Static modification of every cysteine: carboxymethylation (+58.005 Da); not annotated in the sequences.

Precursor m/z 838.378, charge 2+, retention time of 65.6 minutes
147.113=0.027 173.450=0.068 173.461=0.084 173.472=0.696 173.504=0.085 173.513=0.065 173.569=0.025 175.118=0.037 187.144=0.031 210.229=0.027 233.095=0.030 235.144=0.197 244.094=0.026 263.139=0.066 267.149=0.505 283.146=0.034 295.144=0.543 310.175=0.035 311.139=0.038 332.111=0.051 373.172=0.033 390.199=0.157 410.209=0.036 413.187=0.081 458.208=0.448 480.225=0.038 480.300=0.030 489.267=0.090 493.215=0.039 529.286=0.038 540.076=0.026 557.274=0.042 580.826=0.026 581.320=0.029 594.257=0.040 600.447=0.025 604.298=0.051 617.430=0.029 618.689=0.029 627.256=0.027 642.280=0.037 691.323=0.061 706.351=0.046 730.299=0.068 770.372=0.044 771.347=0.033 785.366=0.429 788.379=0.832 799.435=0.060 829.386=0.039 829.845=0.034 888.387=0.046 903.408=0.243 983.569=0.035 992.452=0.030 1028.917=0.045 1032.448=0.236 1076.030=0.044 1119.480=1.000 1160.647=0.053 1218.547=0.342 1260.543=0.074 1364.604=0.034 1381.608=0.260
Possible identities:
1. FFYVSEDPSDVNEK (firm)
Chemical formula: C76H106N16O27
Cleavages seen: 11 of 13
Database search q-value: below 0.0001
Order not shown by the fragments: N12-E13
Identified fragments: {"y10": 1119.480, "y7": 788.379, "b2": 295.144, "a2": 267.149, "b3": 458.208, "y11": 1218.547, "y12": 1381.608, "y8": 903.408, "y9": 1032.448, "internal YV-28": 235.144, "y3": 390.199, "y4": 489.267, "internal YV": 263.139, "y6": 691.323, "y5": 604.298, "internal SED": 332.111, "b7": 888.387, "y7-18": 770.372, "b4": 557.274, "internal FY": 311.139, "internal FYV": 410.209, "internal FY-28": 283.146, "y3-17": 373.172, "y7-17": 771.347, "y1": 147.113, "internal NE": 244.094}

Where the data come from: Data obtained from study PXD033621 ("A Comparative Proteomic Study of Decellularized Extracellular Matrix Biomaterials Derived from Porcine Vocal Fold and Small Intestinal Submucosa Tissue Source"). Material from Sus scrofa was analysed. Vocal fold dECM made by NaCl lysis, nuclease and isopropanol washes, then cryomilling. Lysates run as a single stacking gel band, reduced with DTT, alkylated with iodoacetic acid, trypsin digested. Nano-LC C18 3 h gradient, Orbitrap Fusion, HCD top speed. Digestion of the proteins employed trypsin. The measurements were made on Orbitrap Fusion.